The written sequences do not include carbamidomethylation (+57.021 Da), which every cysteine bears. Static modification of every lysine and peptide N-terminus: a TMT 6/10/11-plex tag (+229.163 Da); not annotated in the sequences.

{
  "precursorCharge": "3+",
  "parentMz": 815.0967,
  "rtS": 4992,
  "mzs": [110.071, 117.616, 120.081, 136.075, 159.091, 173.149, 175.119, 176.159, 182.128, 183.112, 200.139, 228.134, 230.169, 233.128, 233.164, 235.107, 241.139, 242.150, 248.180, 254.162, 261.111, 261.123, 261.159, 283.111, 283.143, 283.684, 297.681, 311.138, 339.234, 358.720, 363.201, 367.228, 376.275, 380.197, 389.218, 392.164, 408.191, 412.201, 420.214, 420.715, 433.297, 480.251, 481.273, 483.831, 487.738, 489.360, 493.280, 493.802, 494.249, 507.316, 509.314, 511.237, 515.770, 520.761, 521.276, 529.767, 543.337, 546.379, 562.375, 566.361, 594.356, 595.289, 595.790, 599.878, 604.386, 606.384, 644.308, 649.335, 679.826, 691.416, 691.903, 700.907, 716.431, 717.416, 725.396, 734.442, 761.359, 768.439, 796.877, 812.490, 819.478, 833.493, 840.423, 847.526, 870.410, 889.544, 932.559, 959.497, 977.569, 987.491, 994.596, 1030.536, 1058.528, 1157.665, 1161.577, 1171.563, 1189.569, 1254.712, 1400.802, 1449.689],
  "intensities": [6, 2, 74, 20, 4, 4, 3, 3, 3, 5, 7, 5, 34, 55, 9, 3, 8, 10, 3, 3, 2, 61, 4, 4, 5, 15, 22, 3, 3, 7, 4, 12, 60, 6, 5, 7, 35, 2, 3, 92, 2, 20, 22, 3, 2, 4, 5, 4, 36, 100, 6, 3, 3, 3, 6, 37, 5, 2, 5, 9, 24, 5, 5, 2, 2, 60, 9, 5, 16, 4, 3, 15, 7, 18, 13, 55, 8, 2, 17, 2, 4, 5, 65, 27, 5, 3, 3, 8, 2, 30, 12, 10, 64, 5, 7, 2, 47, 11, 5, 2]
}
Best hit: HNIMDFAMPYFIQVMK
Confidence in the match: 0.99
PTMs: only the fixed ones
Elemental formula: C108[13C]8H177N23[15N]2O26S3
Cleavages seen: 15 of 15
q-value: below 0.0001
Order taken from the database: none
Assigned peaks:
imm. H 110.071
imm. F 120.081
imm. Y 136.075
internal NI-CO 200.139
internal NI 228.134
tag ion 230.169
internal PY-CO 233.128
internal FI-CO 233.164
b2++ 241.139
internal IQ 242.150
y2++ 254.162
internal PY 261.123
internal FI 261.159
internal YF-CO 283.143
b3++ 297.681
internal YF 311.138
a1 339.234
b4++ 363.201
b1 367.228
y1 376.275
internal FIQ 389.218
internal MPY 392.164
internal PYF 408.191
b5-NH3++ 412.201
b5++ 420.715
b2 481.273
b6++ 494.249
y2 507.316
b7-H2O++ 520.761
internal PYFI 521.276
b7++ 529.767
a3 566.361
b3 594.356
b8++ 595.289
b8++ 13C 595.790
y3 606.384
internal PYFIQ 649.335
y4-H2O 716.431
y4-NH3 717.416
b4 725.396
y4 734.442
b5 840.423
y5 847.526
a6 959.497
y6-NH3 977.569
b6 987.491
y6 994.596
a7 1030.536
b7 1058.528
y7 1157.665
a8 1161.577
b8-H2O 1171.563
b8 1189.569
y8 1254.712
b10 1449.689

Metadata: Taxon: Mus musculus. The sample: strain: C57BL/6N; sex: male and female mixed in TMT set. Proteins were proteolysed with trypsin. Tandem mass spectra were obtained on Orbitrap Exploris 240 by means of HCD fragmentation.